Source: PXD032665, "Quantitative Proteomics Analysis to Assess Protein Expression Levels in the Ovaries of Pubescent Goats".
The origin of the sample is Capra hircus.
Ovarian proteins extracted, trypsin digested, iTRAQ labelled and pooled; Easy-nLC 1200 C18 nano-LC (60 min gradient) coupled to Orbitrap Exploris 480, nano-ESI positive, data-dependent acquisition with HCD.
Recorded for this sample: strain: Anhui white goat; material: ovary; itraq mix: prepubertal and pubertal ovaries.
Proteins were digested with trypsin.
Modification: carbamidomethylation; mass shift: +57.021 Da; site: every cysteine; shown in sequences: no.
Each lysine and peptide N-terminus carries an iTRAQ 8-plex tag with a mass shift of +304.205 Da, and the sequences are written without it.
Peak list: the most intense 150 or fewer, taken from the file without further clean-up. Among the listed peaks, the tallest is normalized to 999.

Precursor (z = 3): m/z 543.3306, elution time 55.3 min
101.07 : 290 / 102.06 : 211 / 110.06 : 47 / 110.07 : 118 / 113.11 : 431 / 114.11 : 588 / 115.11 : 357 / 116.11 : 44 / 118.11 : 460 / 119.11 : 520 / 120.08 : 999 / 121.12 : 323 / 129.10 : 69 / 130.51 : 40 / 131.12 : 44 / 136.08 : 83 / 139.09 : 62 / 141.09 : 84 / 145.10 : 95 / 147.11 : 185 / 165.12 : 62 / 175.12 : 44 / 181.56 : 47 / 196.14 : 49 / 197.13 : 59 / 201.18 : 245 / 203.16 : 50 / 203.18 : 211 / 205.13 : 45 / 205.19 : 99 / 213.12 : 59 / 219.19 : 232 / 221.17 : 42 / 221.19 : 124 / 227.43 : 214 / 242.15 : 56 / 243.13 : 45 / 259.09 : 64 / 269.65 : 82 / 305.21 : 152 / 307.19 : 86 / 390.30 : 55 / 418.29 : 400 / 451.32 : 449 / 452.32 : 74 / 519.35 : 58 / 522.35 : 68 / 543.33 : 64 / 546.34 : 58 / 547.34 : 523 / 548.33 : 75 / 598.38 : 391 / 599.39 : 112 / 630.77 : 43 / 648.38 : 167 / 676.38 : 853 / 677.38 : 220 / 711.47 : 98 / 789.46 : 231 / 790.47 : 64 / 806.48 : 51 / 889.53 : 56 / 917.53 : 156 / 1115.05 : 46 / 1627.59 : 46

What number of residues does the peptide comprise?
Number of residues: 8.

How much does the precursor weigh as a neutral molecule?
By the relation M = (m/z − 1.00728) × 3, M is 1626.970 Da.

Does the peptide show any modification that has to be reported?
No, nothing to report.

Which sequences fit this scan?
LEELQLFK
Probability correct: 0.95

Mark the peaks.
451.32 is y1, 598.38 is y2, 711.47 is y3, 418.29 is b1, 547.34 is b2, 676.38 is b3, 789.46 is b4, 917.53 is b5, 390.30 is a1, 519.35 is a2, 648.38 is a3, 543.33 is precursor+++, 243.13 is internal-EL, 101.07 is immonium Q, 102.06 is immonium E, 305.21 is cleaved tag, 113.11 is reporter ion, 114.11 is reporter ion, 115.11 is reporter ion, 116.11 is reporter ion, 118.11 is reporter ion, 119.11 is reporter ion, 121.12 is reporter ion, 452.32 is y1 isotope, 548.33 is b2 isotope, 599.39 is y2 isotope, 677.38 is b3 isotope, 790.47 is b4 isotope